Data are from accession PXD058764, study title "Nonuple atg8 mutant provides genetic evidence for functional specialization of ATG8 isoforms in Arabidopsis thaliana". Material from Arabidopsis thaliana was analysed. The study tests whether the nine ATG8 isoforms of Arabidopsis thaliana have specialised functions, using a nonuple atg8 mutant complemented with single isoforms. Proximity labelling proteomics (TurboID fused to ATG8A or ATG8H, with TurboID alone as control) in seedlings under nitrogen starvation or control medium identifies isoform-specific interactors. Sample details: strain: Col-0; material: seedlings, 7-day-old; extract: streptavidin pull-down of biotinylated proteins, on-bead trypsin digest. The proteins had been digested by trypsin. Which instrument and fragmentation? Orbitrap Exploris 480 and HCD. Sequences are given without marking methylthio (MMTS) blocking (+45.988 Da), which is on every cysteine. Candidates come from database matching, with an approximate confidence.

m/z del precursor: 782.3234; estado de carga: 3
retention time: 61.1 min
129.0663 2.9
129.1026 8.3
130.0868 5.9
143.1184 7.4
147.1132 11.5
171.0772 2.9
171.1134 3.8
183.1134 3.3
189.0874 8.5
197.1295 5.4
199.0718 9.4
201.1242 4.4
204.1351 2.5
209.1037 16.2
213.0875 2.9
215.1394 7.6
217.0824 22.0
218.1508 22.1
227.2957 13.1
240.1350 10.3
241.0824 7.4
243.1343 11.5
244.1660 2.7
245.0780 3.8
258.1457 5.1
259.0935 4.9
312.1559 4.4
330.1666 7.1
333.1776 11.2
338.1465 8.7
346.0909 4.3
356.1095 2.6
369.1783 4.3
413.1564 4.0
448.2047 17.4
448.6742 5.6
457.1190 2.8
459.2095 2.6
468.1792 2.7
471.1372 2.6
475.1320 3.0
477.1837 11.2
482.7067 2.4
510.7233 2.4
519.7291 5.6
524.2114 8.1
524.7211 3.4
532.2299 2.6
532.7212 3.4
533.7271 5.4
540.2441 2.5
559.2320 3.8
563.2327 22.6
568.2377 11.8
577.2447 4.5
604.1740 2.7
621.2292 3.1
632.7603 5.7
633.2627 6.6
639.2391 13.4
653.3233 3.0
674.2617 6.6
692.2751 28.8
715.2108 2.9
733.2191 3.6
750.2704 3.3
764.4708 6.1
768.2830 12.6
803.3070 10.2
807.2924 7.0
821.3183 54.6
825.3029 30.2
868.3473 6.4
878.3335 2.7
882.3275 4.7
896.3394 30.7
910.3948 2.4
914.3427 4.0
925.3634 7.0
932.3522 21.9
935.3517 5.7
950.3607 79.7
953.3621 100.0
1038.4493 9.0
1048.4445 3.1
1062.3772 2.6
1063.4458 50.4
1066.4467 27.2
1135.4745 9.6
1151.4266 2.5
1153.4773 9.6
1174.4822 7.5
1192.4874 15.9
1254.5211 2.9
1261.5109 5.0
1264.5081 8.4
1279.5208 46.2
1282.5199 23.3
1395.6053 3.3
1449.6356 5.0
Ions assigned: b10 953.36, y8 950.36, y7 821.32, y9 1063.45, y11 1279.52, b9 896.34, b8 825.30, y6 692.28, b11 1066.45, b13 1282.52, y5 563.23, y2 218.15, internal SE 217.08, y8-H2O 932.35, y4 448.20, b2 209.10, y10 1192.49, b6 639.24, b7 768.28, b12-H2O 2+ 568.24, y1 147.11, internal EL 243.13, b10 2+ 477.18, y3 333.18, internal GLS-H2O 240.14, y7-H2O 803.31, b12-H2O 1135.47, b12 1153.48, internal SE-H2O 199.07, a11 1038.45, b3 338.15, internal SE-CO 189.09, b13-H2O 1264.51, y1-H2O 129.10, b5 524.21, internal EL-CO 215.14, y10-H2O 1174.48, internal GL-CO 143.12, internal EE-H2O 241.08, internal LSE 330.17, a10 925.36, b8-H2O 807.29, b13-H2O 2+ isotope 633.26, y6-H2O 674.26, a9 868.35, y1-NH3 130.09, b10-H2O 935.35, b13-H2O 2+ 632.76, b9 2+ 448.67, b11 2+ 533.73, internal GLS 258.15, y13 1449.64, y11-H2O 1261.51, internal EE 259.09, b12 2+ 577.24, y2-NH3 201.12, internal LSE-H2O 312.16, internal DDD 346.09, b8 2+ 413.16, internal ED 245.08, internal GL 171.11, b11-H2O 2+ 524.72, b7-H2O 750.27, b14 1395.61, b11-H2O 1048.44, b6-H2O 621.23, internal EDDD 475.13, a13 1254.52, internal GA 129.07, b10-H2O 2+ 468.18, b9-H2O 878.33, internal SELE 459.21, y9 2+ 532.23
Plausible peptides: {"AHEGEDEGAGLSELEEEDDDAK": "98%"}
Modified residues: none
Chemical formula: C93H141N25O46
Calculated mass: 2343.9463 Da
Mass error: +0.9 ppm
Explained intensity: 91%
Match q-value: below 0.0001